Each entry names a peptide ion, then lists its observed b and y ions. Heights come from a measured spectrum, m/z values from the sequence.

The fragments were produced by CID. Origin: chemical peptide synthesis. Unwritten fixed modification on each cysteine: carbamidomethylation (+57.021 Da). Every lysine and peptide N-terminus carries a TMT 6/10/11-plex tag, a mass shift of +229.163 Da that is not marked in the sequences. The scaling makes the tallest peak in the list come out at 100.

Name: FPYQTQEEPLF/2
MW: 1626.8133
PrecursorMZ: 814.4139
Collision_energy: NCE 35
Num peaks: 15
279.170 3 y2
376.223 50 y3
377.239 23 b1
505.266 8 y4
634.308 4 y5
637.355 4 b3
762.367 4 y6
765.413 16 b4
863.415 5 y7
866.461 7 b5
991.473 2 y8
994.520 14 b6
1123.562 15 b7
1251.589 9 y10
1252.605 100 b8

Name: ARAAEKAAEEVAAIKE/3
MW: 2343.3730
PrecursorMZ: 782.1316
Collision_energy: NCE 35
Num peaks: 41
301.207 2 b1
345.223 1 y4 2+
364.716 2 b5 2+
457.308 3 b2
505.318 27 y2
528.346 5 b3
543.345 11 b6 2+
559.319 4 y8 2+
578.864 13 b7 2+
594.837 8 y9 2+
599.383 4 b4
614.382 23 b8 2+
618.402 25 y3
630.356 3 y10 2+
678.904 55 b9 2+
689.440 34 y4
728.425 22 b5
743.425 100 b10 2+
760.477 77 y5
792.959 22 b11 2+
808.985 17 y11 2+
828.478 74 b12 2+
859.545 26 y6
863.996 64 b13 2+
873.506 3 y12 2+
909.025 3 y13 2+
920.538 32 b14 2+
944.543 15 y14 2+
988.588 19 y7
1022.594 6 y15 2+
1085.683 40 b6
1099.167 5 b15 2+
1117.630 8 y8
1156.720 1 b7
1188.667 4 y9
1227.757 2 b8
1259.704 2 y10
1356.800 2 b9
1485.843 2 b10
1584.911 1 b11
1655.948 1 b12

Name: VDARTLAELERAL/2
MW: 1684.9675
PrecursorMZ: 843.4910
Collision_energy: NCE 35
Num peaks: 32
329.239 4 b1
359.240 8 y3
401.227 1 y7 2+
443.271 3 b6 2+
444.266 30 b2
457.769 2 y8 2+
478.790 2 b7 2+
488.283 4 y4
515.303 2 b3
543.311 6 b8 2+
586.343 3 y10 2+
599.853 12 b9 2+
601.367 21 y5
621.862 100 y11 2+
664.375 11 b10 2+
671.404 10 b4
679.375 6 y12 2+
730.409 23 y6
742.425 32 b11 2+
772.451 13 b5
777.944 59 b12 2+
801.446 9 y7
885.536 6 b6
914.531 6 y8
956.573 6 b7
1015.578 10 y9
1085.615 17 b8
1171.679 1 y10
1198.699 7 b9
1242.716 22 y11
1327.742 11 b10
1357.743 3 y12